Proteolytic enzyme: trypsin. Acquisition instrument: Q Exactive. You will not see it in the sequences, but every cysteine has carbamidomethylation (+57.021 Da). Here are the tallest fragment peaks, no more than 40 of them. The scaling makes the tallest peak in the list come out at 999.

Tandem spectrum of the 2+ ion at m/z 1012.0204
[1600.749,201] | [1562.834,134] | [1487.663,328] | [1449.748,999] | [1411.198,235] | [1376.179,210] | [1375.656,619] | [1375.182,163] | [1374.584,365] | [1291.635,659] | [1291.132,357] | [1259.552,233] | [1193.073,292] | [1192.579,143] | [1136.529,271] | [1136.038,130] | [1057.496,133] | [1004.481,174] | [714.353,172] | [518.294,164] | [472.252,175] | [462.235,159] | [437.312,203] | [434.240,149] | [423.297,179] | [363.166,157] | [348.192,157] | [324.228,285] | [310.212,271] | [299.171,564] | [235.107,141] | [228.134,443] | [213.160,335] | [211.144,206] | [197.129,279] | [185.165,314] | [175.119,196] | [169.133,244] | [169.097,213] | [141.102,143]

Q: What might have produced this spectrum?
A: VPLLLLDSDVEDNQPAER - very high, 99%

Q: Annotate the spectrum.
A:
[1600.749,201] [y14] | [1562.834,134] [?] | [1487.663,328] [y13] | [1449.748,999] [?] | [1411.198,235] [?] | [1376.179,210] [?] | [1375.656,619] [?] | [1375.182,163] [?] | [1374.584,365] [y12] | [1291.635,659] [?] | [1291.132,357] [?] | [1259.552,233] [y11] | [1193.073,292] [?] | [1192.579,143] [?] | [1136.529,271] [?] | [1136.038,130] [?] | [1057.496,133] [y9] | [1004.481,174] [?] | [714.353,172] [y6] | [518.294,164] [?] | [472.252,175] [y4] | [462.235,159] [?] | [437.312,203] [PLLL internal] | [434.240,149] [?] | [423.297,179] [b4] | [363.166,157] [?] | [348.192,157] [?] | [324.228,285] [PLL internal] | [310.212,271] [b3] | [299.171,564] [?] | [235.107,141] [?] | [228.134,443] [?] | [213.160,335] [?] | [211.144,206] [?] | [197.129,279] [b2] | [185.165,314] [?] | [175.119,196] [y1] | [169.133,244] [a2] | [169.097,213] [?] | [141.102,143] [?]
Likely interfering peptide: VQAYLPEYDTAGLTIEIK, charge 2, m/z 1012.53; its peaks: 228.134 = b2, 299.171 = b3, 462.235 = b4, 1449.748 = y13, 1562.834 = y14